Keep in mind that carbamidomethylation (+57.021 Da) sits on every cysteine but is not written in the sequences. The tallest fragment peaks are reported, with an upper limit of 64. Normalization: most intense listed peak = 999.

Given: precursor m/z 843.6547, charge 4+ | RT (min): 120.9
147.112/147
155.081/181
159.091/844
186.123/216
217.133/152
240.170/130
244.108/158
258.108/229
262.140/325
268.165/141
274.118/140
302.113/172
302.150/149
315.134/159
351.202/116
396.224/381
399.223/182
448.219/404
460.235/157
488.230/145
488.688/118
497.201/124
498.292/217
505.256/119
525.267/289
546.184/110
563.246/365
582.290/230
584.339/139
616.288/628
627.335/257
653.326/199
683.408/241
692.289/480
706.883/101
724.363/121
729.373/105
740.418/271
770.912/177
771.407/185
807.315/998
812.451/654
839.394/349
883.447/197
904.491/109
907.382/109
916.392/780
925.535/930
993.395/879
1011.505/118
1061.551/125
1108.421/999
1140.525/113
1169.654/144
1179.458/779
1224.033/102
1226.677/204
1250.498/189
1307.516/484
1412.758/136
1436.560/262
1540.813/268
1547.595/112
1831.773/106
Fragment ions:
147.112: y1
262.140: y2
448.219: y3
563.246: y4
692.289: y5
807.315: y6
993.395: y7
497.201: y7++
1108.421: y8
1179.458: y9
1250.498: y10
1307.516: y11
1436.560: y12
1831.773: y16
916.392: y16++
1224.033: y21++
186.123: b2
584.339: b6
683.408: b7
812.451: b8
925.535: b9
1169.654: b11
1226.677: b12
1412.758: b13
706.883: b13++
1540.813: b14
770.912: b14++
904.491: b17++
1061.551: b20++
488.688: y7-NH3++
1547.595: y13-NH3
907.382: y16-H2O++
839.394: precursor-NH3++++
155.081: internal-PG
244.108: internal-GW
258.108: internal-QE
268.165: internal-PGI
274.118: internal-DW-CO
302.113: internal-DW
302.150: internal-PFG
396.224: internal-QPGI
399.223: internal-PTSL
488.230: internal-PFGW
498.292: internal-PTSLV
525.267: internal-PGIQE
546.184: internal-DWDE
582.290: internal-PGIQEG
616.288: internal-PFGWQ
627.335: internal-PTSLVE
159.091: imm(W)
771.407: b14++ 13C
Call: GKPTSLVELPFGWQPGIQEGAADWDEDWDK
Assignment confidence: 0.99
Modifications: none
Calculated mass: 3370.5782 Da
Error: +3.4 ppm
Matched intensity: 89%
Bond coverage: 22 of 29
Precursor neutral mass: 3370.590 Da
Stretches of unproven order: G1-K2, P3-L6, P10-F11, P15-I17

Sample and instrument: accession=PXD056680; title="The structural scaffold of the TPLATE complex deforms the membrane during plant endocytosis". Taxon: Arabidopsis thaliana. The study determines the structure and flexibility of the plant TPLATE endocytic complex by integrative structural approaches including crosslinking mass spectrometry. The digestion used trypsin.